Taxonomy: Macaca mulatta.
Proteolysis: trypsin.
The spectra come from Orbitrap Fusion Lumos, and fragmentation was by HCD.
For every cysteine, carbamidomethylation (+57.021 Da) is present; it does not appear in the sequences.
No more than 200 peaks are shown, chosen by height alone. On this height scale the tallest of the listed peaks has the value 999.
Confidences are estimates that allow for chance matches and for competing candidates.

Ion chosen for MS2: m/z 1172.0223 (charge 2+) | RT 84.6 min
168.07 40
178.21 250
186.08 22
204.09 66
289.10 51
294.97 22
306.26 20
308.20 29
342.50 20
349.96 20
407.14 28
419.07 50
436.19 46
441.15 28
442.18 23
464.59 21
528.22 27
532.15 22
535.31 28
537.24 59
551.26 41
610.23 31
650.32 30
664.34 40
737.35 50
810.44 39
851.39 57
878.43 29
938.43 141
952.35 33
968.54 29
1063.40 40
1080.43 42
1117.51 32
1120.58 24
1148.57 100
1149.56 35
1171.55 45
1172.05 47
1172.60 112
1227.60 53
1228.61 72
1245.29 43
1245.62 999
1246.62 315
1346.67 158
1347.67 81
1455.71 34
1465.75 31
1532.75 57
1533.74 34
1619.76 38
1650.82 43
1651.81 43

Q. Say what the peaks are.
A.
- internal-CQ, 289.10
- internal-PPI, 308.20
- b3-H2O+, 407.14
- y3+, 436.19
- y4+, 537.24
- b5+, 610.23
- y5+, 650.32
- y6+, 737.35
- y7+, 851.39
- y8+, 938.43
- b9-H2O+, 1080.43
- y10+, 1148.57
- y11-H2O+, 1227.60
- y11-NH3+, 1228.61
- y11+, 1245.62
- y11+ isotope, 1246.62
- y12+, 1346.67
- y12+ isotope, 1347.67
- y13+, 1532.75
- y14+, 1619.76

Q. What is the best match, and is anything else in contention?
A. YTCQGNSWTPPISNSLTCEK
Assignment confidence: secure, 99%